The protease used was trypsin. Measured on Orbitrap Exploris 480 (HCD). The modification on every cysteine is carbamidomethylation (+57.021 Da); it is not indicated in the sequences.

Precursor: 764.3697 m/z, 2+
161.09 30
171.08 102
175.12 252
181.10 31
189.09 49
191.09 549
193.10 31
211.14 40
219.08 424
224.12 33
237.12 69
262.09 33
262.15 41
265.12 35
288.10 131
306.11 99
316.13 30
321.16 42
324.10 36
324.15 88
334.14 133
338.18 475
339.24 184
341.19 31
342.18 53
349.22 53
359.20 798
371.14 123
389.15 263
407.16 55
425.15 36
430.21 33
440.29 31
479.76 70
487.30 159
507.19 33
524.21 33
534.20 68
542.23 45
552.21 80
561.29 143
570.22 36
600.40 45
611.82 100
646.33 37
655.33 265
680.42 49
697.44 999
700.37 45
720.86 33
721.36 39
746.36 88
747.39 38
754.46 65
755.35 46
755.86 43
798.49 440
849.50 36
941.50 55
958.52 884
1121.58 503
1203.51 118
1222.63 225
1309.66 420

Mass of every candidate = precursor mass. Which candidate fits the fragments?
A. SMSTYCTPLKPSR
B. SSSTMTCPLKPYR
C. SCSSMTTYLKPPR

The answer is A.

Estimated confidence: confident
Matched peaks: internal ST-CO 161.09, internal ST-H2O 171.08, y1 175.12, internal ST 189.09, a2 191.09, internal PL 211.14, b2 219.08, internal TY-CO 237.12, internal CT 262.09, y2 262.15, internal TY 265.12, b3-H2O 288.10, b3 306.11, internal YC 324.10, internal PLK 339.24, y3-H2O 341.19, y3-NH3 342.18, y6++ 349.22, y3 359.20, b4-H2O 389.15, b4 407.16, internal TYC 425.15, internal TPLK 440.29, y8++ 479.76, y4 487.30, a5 542.23, b5-H2O 552.21, y9++ 561.29, b5 570.22, y10++ 611.82, y11-H2O++ 646.33, y11++ 655.33, y6-NH3 680.42, y6 697.44, y12++ 720.86, y12++ isotope 721.36, prec-NH3++ 755.86, y7 798.49, y8-NH3 941.50, y8 958.52, y9 1121.58, y10 1222.63, y11 1309.66